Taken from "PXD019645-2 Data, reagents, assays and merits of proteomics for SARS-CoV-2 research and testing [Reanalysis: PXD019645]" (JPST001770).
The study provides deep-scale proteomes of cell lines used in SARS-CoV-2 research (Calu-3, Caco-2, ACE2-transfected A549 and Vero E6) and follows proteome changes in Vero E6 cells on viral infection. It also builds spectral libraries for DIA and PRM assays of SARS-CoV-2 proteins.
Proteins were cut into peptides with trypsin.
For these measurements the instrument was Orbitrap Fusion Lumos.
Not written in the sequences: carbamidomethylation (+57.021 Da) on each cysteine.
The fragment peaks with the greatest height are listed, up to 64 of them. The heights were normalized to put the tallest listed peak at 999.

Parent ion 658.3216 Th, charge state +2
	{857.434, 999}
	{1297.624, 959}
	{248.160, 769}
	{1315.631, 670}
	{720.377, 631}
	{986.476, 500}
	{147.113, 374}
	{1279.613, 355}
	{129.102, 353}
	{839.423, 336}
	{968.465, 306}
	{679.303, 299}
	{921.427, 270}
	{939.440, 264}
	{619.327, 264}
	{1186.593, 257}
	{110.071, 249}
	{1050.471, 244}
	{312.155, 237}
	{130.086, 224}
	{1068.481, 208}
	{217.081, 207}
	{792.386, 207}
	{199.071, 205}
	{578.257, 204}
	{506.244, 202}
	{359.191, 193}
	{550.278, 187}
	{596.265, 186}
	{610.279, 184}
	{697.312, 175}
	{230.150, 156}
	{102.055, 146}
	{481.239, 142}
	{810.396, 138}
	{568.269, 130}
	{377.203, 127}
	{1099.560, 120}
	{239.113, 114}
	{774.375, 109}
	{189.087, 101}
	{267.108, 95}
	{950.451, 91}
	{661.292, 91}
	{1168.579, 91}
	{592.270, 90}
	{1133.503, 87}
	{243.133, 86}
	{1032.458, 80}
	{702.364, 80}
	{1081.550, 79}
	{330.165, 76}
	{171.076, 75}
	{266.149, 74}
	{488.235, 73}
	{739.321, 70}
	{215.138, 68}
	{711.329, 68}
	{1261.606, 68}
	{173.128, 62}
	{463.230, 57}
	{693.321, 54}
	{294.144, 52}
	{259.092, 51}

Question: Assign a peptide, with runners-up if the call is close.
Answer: ESLEHTLEETK
How sure: very strong

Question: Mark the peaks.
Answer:
y(7)	857.434
y(2)	248.160
parent	1315.631
y(6)	720.377
y(8)	986.476
y(1)	147.113
y(1)-H2O	129.102
y(7)-H2O	839.423
y(8)-H2O	968.465
b(6)-H2O	679.303
b(8)-H2O	921.427
b(8)	939.440
y(5)	619.327
y(10)	1186.593
H immonium	110.071
b(9)-H2O	1050.471
b(3)-H2O	312.155
y(1)-NH3	130.086
b(9)	1068.481
b(2)	217.081
b(7)-H2O	792.386
b(2)-H2O	199.071
b(5)-H2O	578.257
y(4)	506.244
y(3)-H2O	359.191
y(9)++	550.278
b(5)	596.265
b(6)	697.312
y(2)-H2O	230.150
a(1)	102.055
int(LEHT)	481.239
b(7)	810.396
a(5)	568.269
y(3)	377.203
y(9)	1099.560
int(HT)	239.113
a(2)	189.087
int(EH)	267.108
y(10)-H2O	1168.579
int(LE)	243.133
y(6)-H2O	702.364
y(9)-H2O	1081.550
b(3)	330.165
y(4)-H2O	488.235
int(TL)	215.138
int(EE)	259.092

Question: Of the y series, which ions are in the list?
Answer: y1, y2, y3, y4, y5, y6, y7, y8, y9 and y10.